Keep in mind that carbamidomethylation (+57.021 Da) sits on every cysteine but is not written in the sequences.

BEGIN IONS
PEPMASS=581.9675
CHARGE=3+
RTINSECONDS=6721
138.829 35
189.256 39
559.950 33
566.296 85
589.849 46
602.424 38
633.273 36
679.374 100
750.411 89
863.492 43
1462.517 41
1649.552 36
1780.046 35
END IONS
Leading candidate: LYICEMALALDYLR (confidence 90%)
Error: +4.1 ppm
Explained intensity: 48%
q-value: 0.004
Organism: Rattus norvegicus
Neutral mass: 1742.881 Da
Order taken from the database: L1-A7, D11-R14
Peak identities:
y4: 566.296
y5: 679.374
y6: 750.411
y7: 863.492

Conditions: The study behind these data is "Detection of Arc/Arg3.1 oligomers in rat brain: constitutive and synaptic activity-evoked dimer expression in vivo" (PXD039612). The sample analysed here came from Rattus norvegicus. Proteolytic enzyme: trypsin. The measurements used Orbitrap Exploris 480 as the mass spectrometer and HCD for fragmentation.